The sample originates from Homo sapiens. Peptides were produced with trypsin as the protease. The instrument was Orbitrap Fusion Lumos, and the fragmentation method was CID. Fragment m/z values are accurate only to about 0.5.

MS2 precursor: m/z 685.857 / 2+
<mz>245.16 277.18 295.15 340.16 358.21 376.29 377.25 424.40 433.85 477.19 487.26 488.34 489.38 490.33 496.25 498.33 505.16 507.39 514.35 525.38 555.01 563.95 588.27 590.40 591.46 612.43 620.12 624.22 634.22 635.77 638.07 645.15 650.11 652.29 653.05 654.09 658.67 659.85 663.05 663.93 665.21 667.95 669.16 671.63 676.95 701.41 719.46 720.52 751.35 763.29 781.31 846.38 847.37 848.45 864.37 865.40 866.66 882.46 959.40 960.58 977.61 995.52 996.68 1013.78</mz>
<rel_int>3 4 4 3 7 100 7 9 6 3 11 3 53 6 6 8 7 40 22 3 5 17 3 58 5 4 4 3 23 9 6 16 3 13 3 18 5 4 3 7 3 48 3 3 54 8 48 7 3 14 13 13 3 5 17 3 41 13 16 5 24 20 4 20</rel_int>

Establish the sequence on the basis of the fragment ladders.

The precursor has m/z 685.857 and charge 2+, which gives a neutral mass of 1369.699 Da.

The y ladder begins at 19.018 (water plus a proton) and is read from the C-terminus:
y1 376.29: +357.27 = K(+229.16)
y2 489.38: +113.09 = L/I
y3 590.40: +101.02 = T
y4 719.46: +129.06 = E
y5 866.66: +147.20 = possibly F, or M(+15.99)
The gap from the last y ion to the whole peptide (MH+) is 504.05, which corresponds to possibly F + K(+229.16), or K(+229.16) + M(+15.99) (order not shown)

In the b series, reading runs from the N-terminus and begins at a proton (1.007):
b2 245.16: +244.15 = possibly D + E, or F + P, or L/I + M, or M(+15.99) + P (order not shown)
b3 358.21: +113.05 = L/I
b4 505.16: +146.95 = F
b5 652.29: +147.13 = possibly F, or M(+15.99)
b6 781.31: +129.02 = E
b7 882.46: +101.15 = T
Taking water and the last b ion from MH+ leaves 470.24 = possibly K(+229.16) + L/I (order not shown)

Result: <gap 244.15>LF<gap 147.13>ETLK[TMT6plex], incomplete where a mass is shown. Leu and Ile weigh the same, so both are written L.

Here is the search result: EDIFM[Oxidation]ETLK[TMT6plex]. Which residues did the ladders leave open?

ED weighs 244.070, for the gap of 244.15.
M[Oxidation] weighs 147.035, for the gap of 147.13.
Calculated mass 1369.700 Da; observed 1369.699 Da.

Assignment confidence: 99%
Annotated peaks:
245.16 b2
340.16 b3-H2O
358.21 b3
376.29 y1
377.25 y1 isotope
433.85 y5^2
487.26 b4-H2O
488.34 b4-H2O isotope
489.38 y2
490.33 y2 isotope
505.16 b4
507.39 y6^2
563.95 y7^2
590.40 y3
591.46 y3 isotope
634.22 b5-H2O
652.29 b5
676.95 parent-H2O^2
701.41 y4-H2O
719.46 y4
720.52 y4 isotope
763.29 b6-H2O
781.31 b6
848.45 y5-H2O
864.37 b7-H2O
865.40 b7-H2O isotope
866.66 y5
882.46 b7
995.52 b8 or y6-H2O